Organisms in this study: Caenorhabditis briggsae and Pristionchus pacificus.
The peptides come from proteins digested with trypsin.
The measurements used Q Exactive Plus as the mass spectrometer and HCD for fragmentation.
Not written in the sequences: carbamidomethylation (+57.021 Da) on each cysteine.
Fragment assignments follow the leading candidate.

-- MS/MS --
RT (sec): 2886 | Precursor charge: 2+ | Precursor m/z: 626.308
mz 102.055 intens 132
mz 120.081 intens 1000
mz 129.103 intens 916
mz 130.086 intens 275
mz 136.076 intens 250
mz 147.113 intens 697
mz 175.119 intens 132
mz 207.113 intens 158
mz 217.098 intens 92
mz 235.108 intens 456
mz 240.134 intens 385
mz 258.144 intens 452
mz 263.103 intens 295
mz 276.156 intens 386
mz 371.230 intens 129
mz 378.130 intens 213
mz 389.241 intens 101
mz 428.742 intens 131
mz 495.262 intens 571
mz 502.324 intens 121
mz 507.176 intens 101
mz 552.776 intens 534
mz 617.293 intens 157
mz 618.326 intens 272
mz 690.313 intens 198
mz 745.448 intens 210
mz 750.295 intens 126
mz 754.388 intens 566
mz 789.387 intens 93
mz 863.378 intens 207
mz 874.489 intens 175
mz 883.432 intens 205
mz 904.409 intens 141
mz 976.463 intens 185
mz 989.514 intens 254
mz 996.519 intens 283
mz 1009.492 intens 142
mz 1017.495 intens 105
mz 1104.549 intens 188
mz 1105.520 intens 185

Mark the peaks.
* 147.113 = y1+
* 276.156 = y2+
* 389.241 = y3+
* 502.324 = y4+
* 745.448 = y6+
* 874.489 = y7+
* 989.514 = y8+
* 495.262 = y8++
* 1104.549 = y9+
* 552.776 = y9++
* 263.103 = b2+
* 378.130 = b3+
* 507.176 = b4+
* 750.295 = b6+
* 863.378 = b7+
* 976.463 = b8+
* 129.103 = y1-H2O+
* 130.086 = y1-NH3+
* 258.144 = y2-H2O+
* 371.230 = y3-H2O+
* 428.742 = y7-H2O++
* 235.108 = a2+
* 102.055 = imm. E
* 120.081 = imm. F

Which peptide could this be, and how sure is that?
{"FDDEKDLIEK": "99%"}

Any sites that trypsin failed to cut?
1; cleavage was missed after K5.

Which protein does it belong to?
lactoylglutathione lyase (WBGene00114856, A0A2A6CJ25, Pristionchus pacificus), residues 614 to 623.